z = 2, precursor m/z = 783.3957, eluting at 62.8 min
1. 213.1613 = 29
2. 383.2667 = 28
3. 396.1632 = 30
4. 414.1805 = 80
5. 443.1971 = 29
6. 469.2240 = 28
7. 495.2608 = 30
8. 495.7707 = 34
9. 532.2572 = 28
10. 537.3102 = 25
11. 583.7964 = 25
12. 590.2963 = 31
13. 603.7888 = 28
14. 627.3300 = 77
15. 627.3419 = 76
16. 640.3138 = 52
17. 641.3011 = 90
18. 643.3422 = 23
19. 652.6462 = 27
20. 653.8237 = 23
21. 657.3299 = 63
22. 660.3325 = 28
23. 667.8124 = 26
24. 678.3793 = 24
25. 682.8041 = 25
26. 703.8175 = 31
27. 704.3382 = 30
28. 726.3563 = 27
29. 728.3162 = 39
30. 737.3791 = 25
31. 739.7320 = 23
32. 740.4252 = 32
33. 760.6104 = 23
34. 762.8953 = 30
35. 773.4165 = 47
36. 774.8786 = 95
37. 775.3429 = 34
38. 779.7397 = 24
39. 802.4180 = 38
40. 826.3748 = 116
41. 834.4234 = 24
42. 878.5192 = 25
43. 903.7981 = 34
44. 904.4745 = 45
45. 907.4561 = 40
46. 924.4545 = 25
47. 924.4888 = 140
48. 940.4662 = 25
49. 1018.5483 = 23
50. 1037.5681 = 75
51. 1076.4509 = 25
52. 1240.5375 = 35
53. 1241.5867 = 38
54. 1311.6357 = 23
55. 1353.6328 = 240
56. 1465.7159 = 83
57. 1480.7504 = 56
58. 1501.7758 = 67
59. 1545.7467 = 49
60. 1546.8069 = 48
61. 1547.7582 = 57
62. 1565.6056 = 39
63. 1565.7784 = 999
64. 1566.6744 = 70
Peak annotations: 826.37 -> y6, 1240.54 -> y10, 1353.63 -> y11, 213.16 -> b2, 383.27 -> b4, 627.33 -> b6, 740.43 -> b7, 643.34 -> b11-H2O²⁺, 774.88 -> precursor-NH3²⁺, 1565.78 -> precursor
Rank 1: VILGDELPRFYDE, 90%
Error: -0.3 ppm; Intensity explained: 43%; Bond coverage: 5 of 12; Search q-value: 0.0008; Protein's organism: Bos taurus; Stretches of unproven order: V1-I2, D5-E6, P8-E13

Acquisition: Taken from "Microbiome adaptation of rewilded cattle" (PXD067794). The sample was prepared from Bos taurus. Experimental condition: material: feces; setting: rewilded free-ranging herd, forest and coastal foraging; extract: microbial cell protein, in-gel tryptic digest. Cleavage enzyme: trypsin. Recorded on timsTOF Pro.